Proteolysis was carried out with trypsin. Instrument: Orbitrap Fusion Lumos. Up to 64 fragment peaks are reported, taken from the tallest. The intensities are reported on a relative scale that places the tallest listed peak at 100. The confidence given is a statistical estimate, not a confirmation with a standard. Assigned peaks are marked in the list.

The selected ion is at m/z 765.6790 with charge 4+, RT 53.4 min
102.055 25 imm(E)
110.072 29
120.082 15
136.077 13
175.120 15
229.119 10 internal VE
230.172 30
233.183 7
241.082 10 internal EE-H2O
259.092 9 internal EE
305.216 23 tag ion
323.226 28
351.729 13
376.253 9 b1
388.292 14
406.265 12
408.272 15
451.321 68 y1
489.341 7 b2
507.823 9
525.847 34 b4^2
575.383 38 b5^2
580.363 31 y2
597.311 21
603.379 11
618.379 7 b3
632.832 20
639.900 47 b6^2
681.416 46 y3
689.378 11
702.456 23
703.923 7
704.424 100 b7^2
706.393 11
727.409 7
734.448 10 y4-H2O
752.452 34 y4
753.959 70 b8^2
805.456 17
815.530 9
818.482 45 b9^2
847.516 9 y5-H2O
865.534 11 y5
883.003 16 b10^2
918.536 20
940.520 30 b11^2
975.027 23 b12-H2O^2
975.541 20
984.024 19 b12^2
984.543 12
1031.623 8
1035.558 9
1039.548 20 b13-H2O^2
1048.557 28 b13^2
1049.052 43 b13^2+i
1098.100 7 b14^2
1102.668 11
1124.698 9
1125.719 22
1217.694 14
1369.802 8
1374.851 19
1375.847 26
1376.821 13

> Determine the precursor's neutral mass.
3058.687 Da. Working: subtract the proton mass 1.00728 from the m/z, then multiply by 4.

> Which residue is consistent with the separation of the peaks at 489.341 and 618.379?
Gap 129.038: glutamate (E), residue mass 129.043.

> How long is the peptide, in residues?
Peptide length = 19 residues.

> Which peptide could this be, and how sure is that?
[TMTpro]-ALEK[TMTpro]VEEVEEDSEVLATEK[TMTpro] (high, 99%)

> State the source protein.
A-kinase anchor protein 12 (Akap12, Q9WTQ5), residues 1048 to 1066.

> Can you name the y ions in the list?
y1, y2, y3, y4 and y5.

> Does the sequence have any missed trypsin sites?
1, located after K4.